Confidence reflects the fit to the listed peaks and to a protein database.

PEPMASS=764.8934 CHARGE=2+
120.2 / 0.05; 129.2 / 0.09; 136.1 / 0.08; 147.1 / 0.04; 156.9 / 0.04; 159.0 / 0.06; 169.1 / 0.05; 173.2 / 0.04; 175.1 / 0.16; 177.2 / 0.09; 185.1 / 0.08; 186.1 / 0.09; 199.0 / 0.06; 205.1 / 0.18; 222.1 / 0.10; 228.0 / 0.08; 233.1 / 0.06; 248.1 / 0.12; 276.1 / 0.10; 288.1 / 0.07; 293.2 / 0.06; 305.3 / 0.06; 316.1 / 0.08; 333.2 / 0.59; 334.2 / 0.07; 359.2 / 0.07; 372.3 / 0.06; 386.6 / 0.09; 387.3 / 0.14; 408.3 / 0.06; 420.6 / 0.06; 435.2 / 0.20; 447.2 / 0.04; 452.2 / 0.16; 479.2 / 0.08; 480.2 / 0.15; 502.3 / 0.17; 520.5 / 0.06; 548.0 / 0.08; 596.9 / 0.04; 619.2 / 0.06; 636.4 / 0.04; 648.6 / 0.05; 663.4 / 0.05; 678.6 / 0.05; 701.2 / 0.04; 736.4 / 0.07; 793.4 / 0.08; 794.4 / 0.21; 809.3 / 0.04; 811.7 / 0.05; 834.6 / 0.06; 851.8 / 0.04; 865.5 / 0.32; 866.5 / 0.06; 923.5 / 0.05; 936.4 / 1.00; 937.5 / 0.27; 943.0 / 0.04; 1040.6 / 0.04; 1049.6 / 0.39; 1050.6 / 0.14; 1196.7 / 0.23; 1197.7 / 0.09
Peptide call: FGQFIAAYEDIVR - 0.99
Modified residues: none
Formula: C72H105N17O20
Theoretical neutral mass: 1527.7722 Da
Precursor error: +0.0 ppm
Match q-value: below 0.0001
Protein's organism: Mycolicibacterium smegmatis
Measured neutral mass: 1527.772 Da
Stretches of unproven order: F1-G2, Y8-E9, I11-V12
Peaks accounted for: y(8) (936.4), b(3) (333.2), y(9) (1049.6), y(7) (865.5), y(8) isotope (937.5), y(10) (1196.7), y(6) (794.4), b(2) (205.1), y(4) (502.3), y(1) (175.1), a(4) (452.2), b(4) (480.2), y(3) (387.3), y(9) isotope (1050.6), a(2) (177.2), y(10) isotope (1197.7), b(3)-17 (316.1), imm Y (136.1), y(7) isotope (866.5), a(3) (305.3), a(6) (636.4)

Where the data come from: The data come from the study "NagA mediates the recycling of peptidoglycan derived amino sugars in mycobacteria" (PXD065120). organism=Mycolicibacterium smegmatis. Sample conditions: material: whole cells; medium: Middlebrook 7H9; time: mid-exponential phase (OD600 0.8); genotype: nagA deletion mutant. Peptides were generated by digestion with trypsin. The data come from Orbitrap Fusion. Fragment masses are of low resolution, good to about 0.5 m/z.